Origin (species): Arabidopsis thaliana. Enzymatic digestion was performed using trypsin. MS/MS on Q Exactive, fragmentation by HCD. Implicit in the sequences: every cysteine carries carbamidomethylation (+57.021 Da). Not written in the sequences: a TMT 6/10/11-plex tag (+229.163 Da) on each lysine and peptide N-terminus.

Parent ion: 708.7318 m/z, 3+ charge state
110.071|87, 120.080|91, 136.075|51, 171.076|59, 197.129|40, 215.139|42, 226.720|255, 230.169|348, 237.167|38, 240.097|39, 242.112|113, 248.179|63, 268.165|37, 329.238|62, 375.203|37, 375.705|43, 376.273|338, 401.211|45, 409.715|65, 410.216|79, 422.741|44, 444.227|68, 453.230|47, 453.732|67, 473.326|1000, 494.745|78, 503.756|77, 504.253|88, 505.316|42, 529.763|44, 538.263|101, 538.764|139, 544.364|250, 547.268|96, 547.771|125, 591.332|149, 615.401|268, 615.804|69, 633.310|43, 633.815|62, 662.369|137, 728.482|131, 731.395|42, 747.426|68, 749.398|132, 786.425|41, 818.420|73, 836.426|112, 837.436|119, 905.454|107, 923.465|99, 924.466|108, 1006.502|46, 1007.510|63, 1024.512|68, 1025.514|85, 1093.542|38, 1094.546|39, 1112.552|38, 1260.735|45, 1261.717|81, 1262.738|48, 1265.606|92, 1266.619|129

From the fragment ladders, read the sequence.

Precursor neutral mass is 2123.174 Da (m/z 708.7318, charge state 3+).

The y ions, taken from the C-terminus, build up from water plus a proton (19.018):
y1 376.273: +357.255 = K(+229.16)
y2 473.326: +97.053 = P
y3 544.364: +71.038 = A
y4 615.401: +71.037 = A
y5 728.482: +113.081 = L/I
Step from the final y ion to the whole peptide (MH+): 1395.70 = a gap that this step does not resolve

b ions: N-terminus first, starting mass one proton (1.007):
b1 329.238: +328.231 = V with the terminal +229.16
b3 591.332: +262.094 = a gap that may be D + F, or M + M (this step gives no order)
b4 662.369: +71.037 = A
b5 749.398: +87.029 = S
b6 836.426: +87.028 = S
b7 923.465: +87.039 = S
b8 1024.512: +101.047 = T

Between the cleavages of b 1024.512 and y 728.482, by the precursor mass: 372.19 = a gap that this step does not resolve

That gives V[262.094]ASSST[372.19]LAAPK; these steps do not settle the rest. L is written for L/I.

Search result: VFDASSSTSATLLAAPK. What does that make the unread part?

262.094: FD, 262.095 by calculation
372.19: SATL, 372.201 by calculation
The peptide's calculated mass is 2123.188 Da.

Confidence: high
Explained peaks:
mz,ion
376.273,y1
473.326,y2
237.167,y2++
544.364,y3
615.401,y4
728.482,y5
329.238,b1
591.332,b3
662.369,b4
749.398,b5
836.426,b6
923.465,b7
1024.512,b8
731.395,b5-H2O
818.420,b6-H2O
905.454,b7-H2O
1006.502,b8-H2O
1093.542,b9-H2O
1265.606,b11-H2O
197.129,int TL-H2O
215.139,int TL
120.080,immonium F
230.169,whole tag
837.436,b6 M+1
924.466,b7 M+1
1025.514,b8 M+1
1094.546,b9-H2O M+1
1266.619,b11-H2O M+1